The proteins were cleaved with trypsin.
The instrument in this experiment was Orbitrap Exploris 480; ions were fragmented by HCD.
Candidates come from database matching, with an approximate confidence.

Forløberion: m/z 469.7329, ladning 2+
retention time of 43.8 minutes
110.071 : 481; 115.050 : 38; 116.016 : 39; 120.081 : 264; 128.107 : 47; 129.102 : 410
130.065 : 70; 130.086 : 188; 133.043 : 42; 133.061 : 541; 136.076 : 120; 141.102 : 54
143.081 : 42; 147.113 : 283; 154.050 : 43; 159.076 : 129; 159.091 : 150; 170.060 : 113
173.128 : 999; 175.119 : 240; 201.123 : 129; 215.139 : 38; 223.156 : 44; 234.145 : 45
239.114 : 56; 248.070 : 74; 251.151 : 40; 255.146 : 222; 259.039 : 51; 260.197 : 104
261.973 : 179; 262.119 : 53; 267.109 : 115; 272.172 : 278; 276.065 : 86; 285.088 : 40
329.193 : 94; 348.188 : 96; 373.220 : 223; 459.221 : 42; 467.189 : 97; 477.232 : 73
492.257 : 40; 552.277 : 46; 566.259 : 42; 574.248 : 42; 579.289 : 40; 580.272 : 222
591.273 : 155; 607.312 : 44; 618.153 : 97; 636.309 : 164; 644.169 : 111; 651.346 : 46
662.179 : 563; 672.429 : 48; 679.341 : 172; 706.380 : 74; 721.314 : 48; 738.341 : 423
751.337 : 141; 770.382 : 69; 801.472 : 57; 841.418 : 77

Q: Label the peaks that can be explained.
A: 173.128 a2; 738.341 y6; 129.102 y1-18; 147.113 y1; 120.081 imm(F); 130.086 y1-17; 591.273 b5; 201.123 b2; 348.188 b3; 477.232 y4; 239.114 y4^2; 721.314 y6-17; 234.145 y2; 459.221 y4-18; 574.248 b5-17

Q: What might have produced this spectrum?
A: SIFNENSK
Confidence in the match: very strong, 99%
Further peaks fit a co-eluting peptide: HEAELVLK (2+, m/z 469.77): 260.197 y2; 267.109 b2; 467.189 b4; 580.272 b5; 672.429 y6; 679.341 b6; 801.472 y7